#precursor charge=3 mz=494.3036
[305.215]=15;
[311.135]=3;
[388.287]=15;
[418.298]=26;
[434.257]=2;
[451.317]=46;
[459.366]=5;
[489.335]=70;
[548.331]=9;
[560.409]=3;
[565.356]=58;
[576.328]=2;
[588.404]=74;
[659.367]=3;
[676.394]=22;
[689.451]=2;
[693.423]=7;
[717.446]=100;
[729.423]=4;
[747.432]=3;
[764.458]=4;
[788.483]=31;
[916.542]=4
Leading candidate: (tmtpro)-IAVEAQNK(tmtpro) [firm, 99%]
Modifications: a TMTpro tag on the N-terminus and a TMTpro tag on K8 | Theoretical neutral mass: 1479.8906 Da | Precursor mass error: -1.1 ppm | Share of listed intensity explained: 82% | Source protein: Nucleoprotein TPR (TPR, P12270) | Species: Homo sapiens | Precursor neutral mass: 1479.889 Da
Annotated peaks:
mz,ion
451.317,y1
693.423,y3
764.458,y4
418.298,b1
489.335,b2
588.404,b3
717.446,b4
788.483,b5
916.542,b6
548.331,y2-17
676.394,y3-17
747.432,y4-17
560.409,a3
689.451,a4
305.215,cleaved tag

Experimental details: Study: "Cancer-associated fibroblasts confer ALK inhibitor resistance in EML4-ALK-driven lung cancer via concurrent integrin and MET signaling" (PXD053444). Organism(s): Homo sapiens. Enzyme: trypsin. Spectra from Q Exactive.